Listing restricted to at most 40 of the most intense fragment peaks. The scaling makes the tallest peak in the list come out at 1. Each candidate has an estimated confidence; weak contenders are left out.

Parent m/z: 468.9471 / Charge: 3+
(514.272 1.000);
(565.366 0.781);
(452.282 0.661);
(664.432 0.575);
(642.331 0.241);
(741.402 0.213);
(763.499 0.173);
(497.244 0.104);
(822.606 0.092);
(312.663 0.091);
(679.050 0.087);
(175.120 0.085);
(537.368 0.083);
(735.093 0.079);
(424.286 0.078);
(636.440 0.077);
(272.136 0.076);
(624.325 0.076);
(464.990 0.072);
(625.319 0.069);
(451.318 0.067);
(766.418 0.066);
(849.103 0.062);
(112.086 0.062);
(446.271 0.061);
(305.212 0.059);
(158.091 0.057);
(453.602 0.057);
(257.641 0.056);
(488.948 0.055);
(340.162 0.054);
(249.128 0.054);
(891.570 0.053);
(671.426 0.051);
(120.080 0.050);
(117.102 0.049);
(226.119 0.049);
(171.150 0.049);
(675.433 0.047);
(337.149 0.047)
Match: (tmtpro)-FLVVQPQNR
Confidence: 99%
Calculated mass: 1403.8210 Da
Precursor mass error: -1.1 ppm
Backbone bonds with an ion: 6 of 8
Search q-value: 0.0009
Species: Homo sapiens
Residues whose order the peaks leave open: P6-N8
Peak identities:
(514.272 1.000) = y4;
(565.366 0.781) = b2;
(452.282 0.661) = b1;
(664.432 0.575) = b3;
(642.331 0.241) = y5;
(741.402 0.213) = y6;
(763.499 0.173) = b4;
(497.244 0.104) = y4-NH3;
(822.606 0.092) = ?;
(312.663 0.091) = ?;
(679.050 0.087) = ?;
(175.120 0.085) = y1;
(537.368 0.083) = a2;
(735.093 0.079) = ?;
(424.286 0.078) = a1;
(636.440 0.077) = a3;
(272.136 0.076) = y2-NH3;
(624.325 0.076) = ?;
(464.990 0.072) = ?;
(625.319 0.069) = ?;
(451.318 0.067) = ?;
(766.418 0.066) = ?;
(849.103 0.062) = ?;
(112.086 0.062) = imm. R-NH3;
(446.271 0.061) = ?;
(305.212 0.059) = whole tag;
(158.091 0.057) = y1-NH3;
(453.602 0.057) = ?;
(257.641 0.056) = y4++;
(488.948 0.055) = ?;
(340.162 0.054) = int PQN;
(249.128 0.054) = y4-NH3++;
(891.570 0.053) = b5;
(671.426 0.051) = ?;
(120.080 0.050) = imm. F;
(117.102 0.049) = ?;
(226.119 0.049) = int QP;
(171.150 0.049) = ?;
(675.433 0.047) = ?;
(337.149 0.047) = ?

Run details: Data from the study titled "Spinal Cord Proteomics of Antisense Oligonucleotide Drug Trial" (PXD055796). Derived from Homo sapiens. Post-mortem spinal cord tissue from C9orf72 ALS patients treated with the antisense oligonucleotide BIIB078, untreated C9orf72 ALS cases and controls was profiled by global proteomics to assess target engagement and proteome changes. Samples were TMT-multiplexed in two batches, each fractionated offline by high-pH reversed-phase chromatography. Conditions of this sample: run type: fraction series; material: spinal cord tissue; extract: high-pH reversed-phase peptide fraction; fraction: 24. The proteins underwent trypsin digestion. Acquisition: HCD on Orbitrap Astral.